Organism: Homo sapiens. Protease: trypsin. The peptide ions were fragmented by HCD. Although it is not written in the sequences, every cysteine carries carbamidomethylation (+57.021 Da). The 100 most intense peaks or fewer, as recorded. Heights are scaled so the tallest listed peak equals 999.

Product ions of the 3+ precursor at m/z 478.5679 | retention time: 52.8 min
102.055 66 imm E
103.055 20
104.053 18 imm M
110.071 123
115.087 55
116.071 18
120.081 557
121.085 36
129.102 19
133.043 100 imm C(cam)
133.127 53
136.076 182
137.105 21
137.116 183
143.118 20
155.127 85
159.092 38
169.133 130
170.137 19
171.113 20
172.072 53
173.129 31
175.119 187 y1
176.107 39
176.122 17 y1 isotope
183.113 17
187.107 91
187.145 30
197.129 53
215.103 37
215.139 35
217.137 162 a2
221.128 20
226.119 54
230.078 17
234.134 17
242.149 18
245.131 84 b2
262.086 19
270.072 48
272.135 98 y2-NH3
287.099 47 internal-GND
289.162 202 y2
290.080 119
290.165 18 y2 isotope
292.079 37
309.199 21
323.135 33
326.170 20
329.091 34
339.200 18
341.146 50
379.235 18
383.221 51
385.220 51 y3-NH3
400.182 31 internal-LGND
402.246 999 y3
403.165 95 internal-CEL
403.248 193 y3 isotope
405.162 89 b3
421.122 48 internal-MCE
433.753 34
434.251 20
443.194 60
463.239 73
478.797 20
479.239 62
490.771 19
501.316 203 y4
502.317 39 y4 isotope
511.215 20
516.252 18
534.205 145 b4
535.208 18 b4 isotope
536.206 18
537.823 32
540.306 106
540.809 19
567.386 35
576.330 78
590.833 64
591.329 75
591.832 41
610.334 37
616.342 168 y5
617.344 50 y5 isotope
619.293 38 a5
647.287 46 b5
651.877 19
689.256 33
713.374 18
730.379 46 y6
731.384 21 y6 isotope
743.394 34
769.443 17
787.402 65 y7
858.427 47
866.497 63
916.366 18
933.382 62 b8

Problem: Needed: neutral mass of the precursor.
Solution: 1432.682 Da; that is (m/z − 1.00728) times 3.

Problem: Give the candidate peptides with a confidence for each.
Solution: LMCELGNDVINR
Est. probability: 0.99

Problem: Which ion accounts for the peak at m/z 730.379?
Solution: The ion observed at m/z 730.379 is y6. It represents the last 6 residues (NDVINR), charge 1+.

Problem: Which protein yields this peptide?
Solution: Arf-GAP with coiled-coil, ANK repeat and PH domain-containing protein 2 (ACAP2, Q15057), residues 466 to 477.

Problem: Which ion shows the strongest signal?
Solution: The ion at m/z 402.246 is y3, corresponding to the last 3 residues (INR), charge 1+.

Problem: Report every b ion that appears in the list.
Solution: b2, b3, b4, b5 and b8.